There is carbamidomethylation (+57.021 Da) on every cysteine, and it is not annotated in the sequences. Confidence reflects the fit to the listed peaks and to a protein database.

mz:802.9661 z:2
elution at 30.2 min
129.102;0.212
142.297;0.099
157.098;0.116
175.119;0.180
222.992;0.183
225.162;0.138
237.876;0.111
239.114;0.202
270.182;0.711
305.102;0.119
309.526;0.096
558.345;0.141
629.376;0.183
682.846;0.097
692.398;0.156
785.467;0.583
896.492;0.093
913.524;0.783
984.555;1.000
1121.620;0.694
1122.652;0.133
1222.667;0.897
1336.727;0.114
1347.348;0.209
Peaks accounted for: 175.119: y1 +R | 558.345: y6 | 629.376: y7 +A | 785.467: y9 +GV | 913.524: y10 +Q | 984.555: y11 +A | 1121.620: y12 +H | 1222.667: y13 +T | 157.098: b2 +GV | 270.182: b3 +L | 692.398: b7 | 896.492: y10-NH3 | 129.102: a2 | 239.114: internal-TH
Possible sequences:
  GVLITHAQGVAGIAAAR, high
Modifications: none
Calculated mass: 1603.9158 Da
Explained intensity: 82%
Backbone bonds with an ion: 10 of 16
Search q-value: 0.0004
Protein match: AMP-dependent synthetase/ligase domain-containing protein (SMACR_02381, A0A8S8ZQL4)
Location: 271-287
Measured neutral mass: 1603.918 Da

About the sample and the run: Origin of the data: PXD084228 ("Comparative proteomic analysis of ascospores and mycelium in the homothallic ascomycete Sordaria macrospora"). The sample was sourced from Sordaria macrospora. Conditions of this sample: genotype: wild type; medium: SWG medium. Protease: trypsin. Acquired on Q Exactive HF with HCD.